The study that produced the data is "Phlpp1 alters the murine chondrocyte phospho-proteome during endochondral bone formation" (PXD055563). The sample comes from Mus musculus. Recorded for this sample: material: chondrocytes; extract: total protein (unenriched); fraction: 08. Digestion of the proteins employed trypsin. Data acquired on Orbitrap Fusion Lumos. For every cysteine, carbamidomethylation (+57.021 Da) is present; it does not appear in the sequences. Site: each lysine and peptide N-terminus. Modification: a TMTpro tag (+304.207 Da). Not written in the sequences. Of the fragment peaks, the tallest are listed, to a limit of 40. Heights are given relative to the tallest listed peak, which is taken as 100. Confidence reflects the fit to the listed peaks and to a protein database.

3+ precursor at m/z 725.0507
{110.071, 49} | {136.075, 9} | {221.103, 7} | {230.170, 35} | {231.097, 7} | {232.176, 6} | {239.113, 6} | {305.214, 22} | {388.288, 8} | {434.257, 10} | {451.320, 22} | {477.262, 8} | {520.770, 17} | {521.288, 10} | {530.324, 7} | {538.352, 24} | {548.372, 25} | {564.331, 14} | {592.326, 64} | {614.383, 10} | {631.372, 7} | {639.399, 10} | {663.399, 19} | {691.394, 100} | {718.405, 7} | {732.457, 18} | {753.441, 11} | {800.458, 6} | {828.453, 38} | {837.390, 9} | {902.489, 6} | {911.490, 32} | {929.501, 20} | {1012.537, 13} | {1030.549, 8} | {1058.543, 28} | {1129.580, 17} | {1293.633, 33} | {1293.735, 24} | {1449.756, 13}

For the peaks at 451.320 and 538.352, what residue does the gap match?
Here the gap is 87.032, a match for serine (S) with its residue mass of 87.032.

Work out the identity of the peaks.
451.320 y1; 538.352 y2; 639.399 y3; 753.441 y4; 434.257 b1; 521.288 b2; 592.326 b3; 691.394 b4; 828.453 b5; 929.501 b6; 1058.543 b7; 1129.580 b8; 911.490 b6-18; 520.770 b7-18(2+); 564.331 a3; 663.399 a4; 800.458 a5; 1030.549 a7; 221.103 int(HT-18); 231.097 int(TE); 239.113 int(HT); 110.071 H immonium; 136.075 Y immonium; 305.214 tag ion

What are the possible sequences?
ESAVHTEAYQNTSK
Assignment confidence: 0.99

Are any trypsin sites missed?
Zero.

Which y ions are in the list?
y1, y2, y3 and y4.

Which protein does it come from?
Ribosome quality control complex subunit NEMF (Nemf, Q8CCP0), residues 836 to 849.